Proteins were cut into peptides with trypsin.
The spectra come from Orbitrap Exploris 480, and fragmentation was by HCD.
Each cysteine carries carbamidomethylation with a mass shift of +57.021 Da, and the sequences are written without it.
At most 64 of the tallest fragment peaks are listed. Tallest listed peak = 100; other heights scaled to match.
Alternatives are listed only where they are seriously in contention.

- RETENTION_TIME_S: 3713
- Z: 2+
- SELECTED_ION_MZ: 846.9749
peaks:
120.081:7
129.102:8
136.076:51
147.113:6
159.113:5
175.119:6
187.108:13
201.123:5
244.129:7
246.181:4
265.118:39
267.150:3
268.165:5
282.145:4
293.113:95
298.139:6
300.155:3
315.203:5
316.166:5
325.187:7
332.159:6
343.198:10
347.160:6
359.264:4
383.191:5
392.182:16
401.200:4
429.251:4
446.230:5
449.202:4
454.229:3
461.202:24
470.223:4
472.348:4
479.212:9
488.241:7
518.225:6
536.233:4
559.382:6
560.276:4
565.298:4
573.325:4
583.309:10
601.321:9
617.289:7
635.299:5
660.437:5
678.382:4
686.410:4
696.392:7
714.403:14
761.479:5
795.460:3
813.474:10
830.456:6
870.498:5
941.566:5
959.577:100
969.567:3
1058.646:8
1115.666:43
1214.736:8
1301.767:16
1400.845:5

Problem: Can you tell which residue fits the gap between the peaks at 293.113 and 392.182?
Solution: Taking the difference yields 99.069, in agreement with valine (V), residue mass 99.068.

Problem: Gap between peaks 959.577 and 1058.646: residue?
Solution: For a gap of 99.069, the match is valine (V), with residue mass 99.068.

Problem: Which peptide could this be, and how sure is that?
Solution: YEVSVGVPTTTSLLVK, very high

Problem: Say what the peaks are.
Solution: 959.577 is y9; 293.113 is b2; 136.076 is imm(Y); 1115.666 is y11; 265.118 is a2; 461.202 is b4-H2O; 392.182 is b3; 1301.767 is y13; 187.108 is VS internal; 343.198 is VSVG internal; 479.212 is b4; 601.321 is PTTTSL internal; 1058.646 is y10; 1214.736 is y12; 129.102 is y1-H2O; 244.129 is SVG internal; 617.289 is b6-H2O; 559.382 is y5; 147.113 is y1; 201.123 is SL internal; 635.299 is b6; 941.566 is y9-H2O; 159.113 is VS-CO internal; 761.479 is y7; 1400.845 is y14; 282.145 is PTT-H2O internal; 472.348 is y4; 401.200 is PTTT internal; 359.264 is y3; 246.181 is y2; 560.276 is b5-H2O; 300.155 is PTT internal

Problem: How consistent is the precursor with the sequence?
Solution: The m/z calculates to 846.9746, so the error is +0.4 ppm.

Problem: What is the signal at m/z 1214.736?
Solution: For m/z 1214.736, the assignment is y12: the last 12 residues (VGVPTTTSLLVK), charge 1+.

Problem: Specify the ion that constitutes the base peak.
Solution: That peak, m/z 959.577, is y9: the last 9 residues (PTTTSLLVK), charge 1+.